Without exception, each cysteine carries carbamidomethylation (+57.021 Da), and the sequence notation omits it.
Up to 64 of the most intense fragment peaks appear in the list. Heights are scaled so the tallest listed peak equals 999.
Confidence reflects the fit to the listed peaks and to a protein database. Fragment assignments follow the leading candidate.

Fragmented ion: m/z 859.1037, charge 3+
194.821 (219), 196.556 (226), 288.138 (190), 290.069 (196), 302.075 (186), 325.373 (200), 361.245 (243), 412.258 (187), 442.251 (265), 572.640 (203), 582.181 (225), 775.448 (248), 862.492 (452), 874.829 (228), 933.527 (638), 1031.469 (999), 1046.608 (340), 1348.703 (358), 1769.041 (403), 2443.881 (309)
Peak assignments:
361.245	y3
775.448	y7
862.492	y8
933.527	y9
1046.608	y10
1348.703	y13
1031.469	b10
Top hit: GVHFNTFGGNPVACAIASSVLDTIK
Confidence in the match: 0.90
Modified residues: only the fixed ones | Formula: C114H179N31O35S | Backbone bonds with an ion: 7 of 24 | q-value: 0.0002 | Species: Sparus aurata | Neutral mass: 2574.289 Da | Residues whose order the peaks leave open: G1-N10, P11-V12, A13-A15, S19-D22, T23-K25

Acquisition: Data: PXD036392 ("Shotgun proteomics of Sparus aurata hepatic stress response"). The origin of the sample is Sparus aurata. Experimental condition: material: liver; trial: net handling; time: 45 days. The peptides result from digestion with trypsin. Acquired on Q Exactive.